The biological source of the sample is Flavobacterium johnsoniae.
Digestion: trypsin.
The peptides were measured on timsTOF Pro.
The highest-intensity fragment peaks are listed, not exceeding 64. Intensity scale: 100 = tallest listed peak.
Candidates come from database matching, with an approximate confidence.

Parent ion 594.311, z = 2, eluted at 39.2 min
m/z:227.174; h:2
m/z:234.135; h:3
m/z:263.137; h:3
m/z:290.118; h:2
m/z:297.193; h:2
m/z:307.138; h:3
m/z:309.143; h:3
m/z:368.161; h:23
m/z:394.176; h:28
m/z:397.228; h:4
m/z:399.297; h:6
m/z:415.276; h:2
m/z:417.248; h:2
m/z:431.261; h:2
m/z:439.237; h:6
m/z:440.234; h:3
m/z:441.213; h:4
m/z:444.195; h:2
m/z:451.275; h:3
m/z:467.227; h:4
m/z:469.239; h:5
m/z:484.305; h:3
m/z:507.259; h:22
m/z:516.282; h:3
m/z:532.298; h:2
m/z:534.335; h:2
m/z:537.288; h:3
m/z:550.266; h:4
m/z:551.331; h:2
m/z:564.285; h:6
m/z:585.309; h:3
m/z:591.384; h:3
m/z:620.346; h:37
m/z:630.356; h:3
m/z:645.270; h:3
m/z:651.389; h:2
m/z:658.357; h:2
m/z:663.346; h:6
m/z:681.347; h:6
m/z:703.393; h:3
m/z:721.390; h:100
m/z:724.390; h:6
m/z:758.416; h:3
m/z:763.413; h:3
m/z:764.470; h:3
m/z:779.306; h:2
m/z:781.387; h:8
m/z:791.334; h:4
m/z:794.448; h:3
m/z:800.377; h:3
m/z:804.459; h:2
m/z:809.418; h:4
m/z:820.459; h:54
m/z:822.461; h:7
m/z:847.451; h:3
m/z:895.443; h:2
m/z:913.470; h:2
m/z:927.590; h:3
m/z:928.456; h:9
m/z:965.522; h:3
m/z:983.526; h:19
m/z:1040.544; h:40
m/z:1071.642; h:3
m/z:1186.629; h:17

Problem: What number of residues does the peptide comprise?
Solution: It has 10 residues.

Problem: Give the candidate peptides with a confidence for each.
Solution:
1) FGYVTLISC(cam)K, firm

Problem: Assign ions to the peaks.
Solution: 227.174 -> int(LI) | 263.137 -> int(YV) | 290.118 -> y2-NH3 | 368.161 -> b3 | 394.176 -> y3 | 439.237 -> a4 | 467.227 -> b4 | 507.259 -> y4 | 550.266 -> b5-H2O | 585.309 -> prec-H2O++ | 620.346 -> y5 | 663.346 -> b6-H2O | 721.390 -> y6 | 794.448 -> b7 | 820.459 -> y7 | 965.522 -> y8-H2O | 983.526 -> y8 | 1040.544 -> y9

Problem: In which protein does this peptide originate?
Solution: Pseudouridine synthase (SAMN05444388_10430, A0A1M5M353), residues 236 to 245 (shared; other genes: 1).

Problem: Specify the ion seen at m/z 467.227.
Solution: At m/z 467.227: b4, corresponding to the first 4 residues (FGYV), charge 1+.

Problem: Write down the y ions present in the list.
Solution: y3, y4, y5, y6, y7, y8 and y9.